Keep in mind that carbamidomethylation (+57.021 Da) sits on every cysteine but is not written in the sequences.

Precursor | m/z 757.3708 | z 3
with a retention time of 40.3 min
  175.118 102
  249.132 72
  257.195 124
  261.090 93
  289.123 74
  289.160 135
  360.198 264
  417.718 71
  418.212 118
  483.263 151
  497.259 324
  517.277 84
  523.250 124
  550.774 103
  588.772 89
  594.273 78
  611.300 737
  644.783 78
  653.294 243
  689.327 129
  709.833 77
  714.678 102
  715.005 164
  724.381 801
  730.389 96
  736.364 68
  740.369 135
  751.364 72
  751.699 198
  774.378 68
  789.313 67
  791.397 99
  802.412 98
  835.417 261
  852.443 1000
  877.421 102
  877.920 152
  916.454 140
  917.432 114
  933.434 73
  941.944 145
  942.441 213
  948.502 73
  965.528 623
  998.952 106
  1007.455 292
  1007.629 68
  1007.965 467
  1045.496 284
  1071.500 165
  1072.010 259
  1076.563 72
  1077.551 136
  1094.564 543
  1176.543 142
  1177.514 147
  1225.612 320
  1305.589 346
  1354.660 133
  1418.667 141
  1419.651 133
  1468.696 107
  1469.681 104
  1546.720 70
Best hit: KKMEGDLNEMEIQLNHANR (0.99)
Formula: C93H156N30O32S2; Error: -1.7 ppm; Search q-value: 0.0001
Ion assignments: 175.118 -> y1, 289.160 -> y2, 360.198 -> y3, 497.259 -> y4, 249.132 -> y4^2, 611.300 -> y5, 724.381 -> y6, 852.443 -> y7, 965.528 -> y8, 483.263 -> y8^2, 1094.564 -> y9, 1225.612 -> y10, 1354.660 -> y11, 1468.696 -> y12, 791.397 -> y13^2, 877.421 -> y15^2, 941.944 -> y16^2, 1007.455 -> y17^2, 1071.500 -> y18^2, 257.195 -> b2, 517.277 -> b4, 689.327 -> b6, 802.412 -> b7, 916.454 -> b8, 1045.496 -> b9, 523.250 -> b9^2, 1176.543 -> b10, 588.772 -> b10^2, 1305.589 -> b11, 653.294 -> b11^2, 1418.667 -> b12, 709.833 -> b12^2, 1546.720 -> b13, 594.273 -> y5-NH3, 835.417 -> y7-NH3, 418.212 -> y7-NH3^2, 948.502 -> y8-NH3, 1076.563 -> y9-H2O, 1077.551 -> y9-NH3, 933.434 -> y16-NH3^2, 998.952 -> y17-NH3^2, 644.783 -> b11-NH3^2, 751.364 -> precursor-H2O^3, 751.699 -> precursor-NH3^3, 261.090 -> internal ME, 877.920 -> y15^2+i, 942.441 -> y16^2+i, 1007.965 -> y17^2+i, 1072.010 -> y18^2+i

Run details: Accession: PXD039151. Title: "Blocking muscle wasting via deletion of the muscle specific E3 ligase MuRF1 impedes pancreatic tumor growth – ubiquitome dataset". In terms of species, the sample is from Mus musculus. Sample details: material: tibialis anterior muscle (pooled); extract: diGly (K-ε-GG) ubiquitin remnant peptide enrichment. Enzyme used for proteolysis: trypsin. Precursors were fragmented using HCD; instrument: Orbitrap Fusion Lumos.